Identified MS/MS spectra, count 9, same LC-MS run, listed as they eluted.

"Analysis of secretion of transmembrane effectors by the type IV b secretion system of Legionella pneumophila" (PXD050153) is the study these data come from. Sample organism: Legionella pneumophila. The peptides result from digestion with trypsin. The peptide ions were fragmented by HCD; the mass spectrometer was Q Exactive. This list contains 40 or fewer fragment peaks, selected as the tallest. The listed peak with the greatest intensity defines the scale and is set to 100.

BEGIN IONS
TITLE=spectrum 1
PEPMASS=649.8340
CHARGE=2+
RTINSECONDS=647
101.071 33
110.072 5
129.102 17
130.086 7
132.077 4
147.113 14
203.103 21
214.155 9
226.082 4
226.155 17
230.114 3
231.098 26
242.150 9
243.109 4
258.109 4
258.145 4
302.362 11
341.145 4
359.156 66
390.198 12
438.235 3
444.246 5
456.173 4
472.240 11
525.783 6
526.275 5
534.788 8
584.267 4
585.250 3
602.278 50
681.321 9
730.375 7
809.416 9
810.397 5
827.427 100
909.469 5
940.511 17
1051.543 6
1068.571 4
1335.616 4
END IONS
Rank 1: TEQLPKPDNEK (confident, 99%)
Formula: C55H91N15O21 | Precursor mass error: +1.6 ppm
Marked peaks:
mz,ion
147.113,y1
390.198,y3
602.278,y5
730.375,y6
827.427,y7
940.511,y8
1068.571,y9
534.788,y9++
231.098,b2
359.156,b3
472.240,b4
909.469,b8
129.102,y1-H2O
130.086,y1-NH3
258.145,y2-H2O
584.267,y5-H2O
585.250,y5-NH3
809.416,y7-H2O
810.397,y7-NH3
1051.543,y9-NH3
525.783,y9-H2O++
526.275,y9-NH3++
341.145,b3-H2O
203.103,a2
444.246,a4
214.155,int QL-CO
226.155,int PK
230.114,int EQ-CO
242.150,int QL
258.109,int EQ
438.235,int PKPD
456.173,int PDNE
681.321,int PKPDNE
101.071,immonium Q

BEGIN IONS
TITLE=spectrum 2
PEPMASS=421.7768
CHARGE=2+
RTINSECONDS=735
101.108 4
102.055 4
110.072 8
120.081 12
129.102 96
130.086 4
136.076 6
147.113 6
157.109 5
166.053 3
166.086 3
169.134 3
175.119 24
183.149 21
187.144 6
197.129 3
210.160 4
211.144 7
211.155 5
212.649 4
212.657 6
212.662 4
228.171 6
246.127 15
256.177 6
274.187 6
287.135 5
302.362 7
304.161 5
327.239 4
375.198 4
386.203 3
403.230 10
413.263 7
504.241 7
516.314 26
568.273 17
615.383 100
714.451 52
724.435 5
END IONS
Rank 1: KVVLVER (confident, 99%)
Formula: C38H71N11O10 | Precursor mass error: +0.6 ppm | Protein: Dihydrolipoyl dehydrogenase (lpdA, A0AAN5R582) | Protein positions: 31-37 | Protein's organism: Legionella pneumophila
Marked peaks:
mz,ion
175.119,y1
304.161,y2
403.230,y3
516.314,y4
615.383,y5
714.451,y6
228.171,b2
327.239,b3
157.109,y1-H2O
287.135,y2-NH3
386.203,y3-NH3
210.160,b2-H2O
211.144,b2-NH3
101.108,a1
413.263,prec-NH3++
102.055,immonium E

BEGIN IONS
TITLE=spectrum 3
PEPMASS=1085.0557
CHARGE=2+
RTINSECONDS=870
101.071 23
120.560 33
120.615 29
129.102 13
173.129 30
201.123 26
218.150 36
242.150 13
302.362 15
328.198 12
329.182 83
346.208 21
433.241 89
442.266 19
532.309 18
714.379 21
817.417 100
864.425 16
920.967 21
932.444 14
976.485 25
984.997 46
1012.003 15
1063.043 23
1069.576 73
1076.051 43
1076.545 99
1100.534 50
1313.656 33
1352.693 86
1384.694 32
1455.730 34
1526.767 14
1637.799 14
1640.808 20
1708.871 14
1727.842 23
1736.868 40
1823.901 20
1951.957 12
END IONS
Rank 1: TVQLSNAAAGRPADNGNVSQAK (confident, 99%)
Formula: C88H149N31O33 | Precursor mass error: +1.6 ppm
Marked peaks:
mz,ion
218.150,y2
346.208,y3
433.241,y4
532.309,y5
817.417,y8
932.444,y9
1100.534,y11
1313.656,y13
1384.694,y14
1455.730,y15
1526.767,y16
1640.808,y17
1727.842,y18
864.425,y18++
920.967,y19++
984.997,y20++
201.123,b2
329.182,b3
442.266,b4
714.379,b7
1069.576,b11
1352.693,b14
1637.799,b17
1736.868,b18
1823.901,b19
1951.957,b20
976.485,b20++
1012.003,b21++
129.102,y1-H2O
328.198,y3-H2O
173.129,a2
1708.871,a18
1076.051,prec-H2O++
1076.545,prec-NH3++
242.150,int QL
101.071,immonium Q

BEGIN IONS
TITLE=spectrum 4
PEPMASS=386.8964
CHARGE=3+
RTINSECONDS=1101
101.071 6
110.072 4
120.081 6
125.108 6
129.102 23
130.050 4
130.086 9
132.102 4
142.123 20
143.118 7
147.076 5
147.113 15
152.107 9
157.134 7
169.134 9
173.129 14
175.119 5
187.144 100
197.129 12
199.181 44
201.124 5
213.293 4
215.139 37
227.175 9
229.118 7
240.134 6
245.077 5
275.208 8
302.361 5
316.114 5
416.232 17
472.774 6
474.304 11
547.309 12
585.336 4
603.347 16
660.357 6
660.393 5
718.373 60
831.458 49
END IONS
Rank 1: LTIIDEAQKK (confident, 99%)
Formula: C51H91N13O17 | Precursor mass error: +1.5 ppm
Marked peaks:
mz,ion
147.113,y1
275.208,y2
474.304,y4
603.347,y5
718.373,y6
831.458,y7
416.232,y7++
472.774,y8++
215.139,b2
129.102,y1-H2O
130.086,y1-NH3
585.336,y5-H2O
197.129,b2-H2O
187.144,a2
199.181,int II-CO
201.124,int ID-CO
227.175,int II
229.118,int ID
245.077,int DE
316.114,int DEA
101.071,immonium Q

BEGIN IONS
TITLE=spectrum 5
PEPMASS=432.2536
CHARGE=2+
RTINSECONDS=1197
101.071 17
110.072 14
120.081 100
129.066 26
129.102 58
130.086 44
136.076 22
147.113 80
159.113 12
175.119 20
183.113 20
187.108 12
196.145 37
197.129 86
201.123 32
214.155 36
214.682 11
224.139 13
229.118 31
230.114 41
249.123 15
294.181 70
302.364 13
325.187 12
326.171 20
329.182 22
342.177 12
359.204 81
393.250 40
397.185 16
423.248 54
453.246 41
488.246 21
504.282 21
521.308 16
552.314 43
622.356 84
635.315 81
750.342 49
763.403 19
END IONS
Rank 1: QITQVFK (confident, 99%)
Formula: C40H66N10O11 | Precursor mass error: +1.6 ppm
Marked peaks:
mz,ion
147.113,y1
294.181,y2
393.250,y3
521.308,y4
622.356,y5
129.102,y1-H2O
130.086,y1-NH3
504.282,y4-NH3
224.139,b2-H2O
325.187,b3-H2O
326.171,b3-NH3
453.246,b4-H2O
552.314,b5-H2O
101.071,a1
214.155,a2
423.248,prec-H2O++
230.114,int TQ
329.182,int TQV
120.081,immonium F

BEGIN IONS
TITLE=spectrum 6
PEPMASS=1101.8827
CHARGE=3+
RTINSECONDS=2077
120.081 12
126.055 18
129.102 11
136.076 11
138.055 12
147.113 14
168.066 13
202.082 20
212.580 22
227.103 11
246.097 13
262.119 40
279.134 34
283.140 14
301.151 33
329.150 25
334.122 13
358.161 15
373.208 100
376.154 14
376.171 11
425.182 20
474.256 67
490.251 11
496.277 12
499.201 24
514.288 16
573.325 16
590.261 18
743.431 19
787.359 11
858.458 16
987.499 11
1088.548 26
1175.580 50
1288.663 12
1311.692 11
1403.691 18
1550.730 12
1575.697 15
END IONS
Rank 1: NSVQTQEKPLSVNSQLM[Oxidation]DLSTEDGLVTPEK (confident, 99%)
Formula: C138H231N37O54S | Precursor mass error: +2.3 ppm | Protein: NADH-quinone oxidoreductase subunit J (JBJ86_04405, A0AAN5PGL2) | Protein positions: 119-148 | Protein's organism: Legionella pneumophila
Marked peaks:
mz,ion
147.113,y1
373.208,y3
474.256,y4
573.325,y5
743.431,y7
858.458,y8
987.499,y9
1088.548,y10
1175.580,y11
1288.663,y12
1403.691,y13
1550.730,y14
202.082,b2
301.151,b3
787.359,b7
1311.692,b12
129.102,y1-H2O
283.140,b3-H2O
227.103,int PE
376.154,int LM[Oxidation]D

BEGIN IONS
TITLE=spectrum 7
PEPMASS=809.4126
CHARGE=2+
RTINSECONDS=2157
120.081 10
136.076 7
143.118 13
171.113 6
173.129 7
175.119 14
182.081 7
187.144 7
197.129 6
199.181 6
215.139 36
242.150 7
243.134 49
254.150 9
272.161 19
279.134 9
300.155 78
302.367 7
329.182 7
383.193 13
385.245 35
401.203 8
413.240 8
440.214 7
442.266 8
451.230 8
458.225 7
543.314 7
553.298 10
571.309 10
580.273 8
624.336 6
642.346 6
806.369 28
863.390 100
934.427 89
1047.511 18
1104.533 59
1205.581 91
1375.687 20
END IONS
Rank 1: IEGITGLAGPEEFER (confident, 99%)
Formula: C71H112N18O25 | Precursor mass error: +3.7 ppm
Marked peaks:
mz,ion
175.119,y1
451.230,y3
580.273,y4
806.369,y6
863.390,y7
934.427,y8
1047.511,y9
1104.533,y10
1205.581,y11
1375.687,y13
243.134,b2
300.155,b3
413.240,b4
571.309,b6
553.298,b6-H2O
215.139,a2
272.161,a3
385.245,a4
543.314,a6
143.118,int GI-CO
171.113,int GI
242.150,int GLA
329.182,int GITG
401.203,int EGIT
120.081,immonium F

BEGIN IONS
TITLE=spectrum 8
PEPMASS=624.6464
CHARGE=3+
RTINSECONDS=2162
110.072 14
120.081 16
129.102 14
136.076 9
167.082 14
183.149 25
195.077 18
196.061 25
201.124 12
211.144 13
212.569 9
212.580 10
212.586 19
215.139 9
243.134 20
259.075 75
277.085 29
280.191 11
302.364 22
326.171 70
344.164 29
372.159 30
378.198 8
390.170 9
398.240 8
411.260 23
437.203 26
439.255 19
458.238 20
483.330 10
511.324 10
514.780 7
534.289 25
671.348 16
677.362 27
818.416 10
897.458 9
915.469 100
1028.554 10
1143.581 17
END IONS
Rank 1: EM[Oxidation]IEPLDIPFHGVSSGK (confident, 99%)
Formula: C83H130N20O27S | Precursor mass error: +2.1 ppm | Protein: UDP-N-acetylglucosamine--N-acetylmuramyl-(pentapeptide) pyrophosphoryl-undecaprenol N-acetylglucosamine transferase (murG, Q5ZXC4) | Protein positions: 45-61 | Protein's organism: Legionella pneumophila
Marked peaks:
mz,ion
378.198,y4
534.289,y6
671.348,y7
818.416,y8
915.469,y9
458.238,y9++
1028.554,y10
514.780,y10++
1143.581,y11
677.362,y13++
277.085,b2
390.170,b3
129.102,y1-H2O
897.458,y9-H2O
259.075,b2-H2O
326.171,b3-CH4SO
372.159,b3-H2O
183.149,int PL-CO
211.144,int PL
215.139,int IE-CO
243.134,int IE
439.255,int PLDI
110.072,immonium H
120.081,immonium F

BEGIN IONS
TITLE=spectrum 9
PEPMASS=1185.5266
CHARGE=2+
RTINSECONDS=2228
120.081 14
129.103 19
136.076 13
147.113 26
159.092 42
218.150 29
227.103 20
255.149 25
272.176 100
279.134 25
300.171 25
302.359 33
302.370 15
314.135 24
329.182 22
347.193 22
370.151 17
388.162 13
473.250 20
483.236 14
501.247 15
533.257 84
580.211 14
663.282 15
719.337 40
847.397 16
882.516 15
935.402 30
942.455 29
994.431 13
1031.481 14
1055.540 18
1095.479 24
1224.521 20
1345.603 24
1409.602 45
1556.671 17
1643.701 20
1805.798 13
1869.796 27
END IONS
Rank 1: WIGGSPESFGQETM[Oxidation]QWGEEAK (confident, 99%)
Formula: C104H148N26O36S | Precursor mass error: +4.9 ppm
Marked peaks:
mz,ion
147.113,y1
218.150,y2
347.193,y3
533.257,y5
719.337,y6
847.397,y7
994.431,y8
1095.479,y9
1224.521,y10
1409.602,y12
1556.671,y13
1643.701,y14
1869.796,y16
935.402,y16++
300.171,b2
501.247,b5
129.103,y1-H2O
329.182,y3-H2O
1031.481,y9-CH4SO
1345.603,y12-CH4SO
1805.798,y16-CH4SO
483.236,b5-H2O
272.176,a2
473.250,a5
227.103,int PE
314.135,int SPE
120.081,immonium F
159.092,immonium W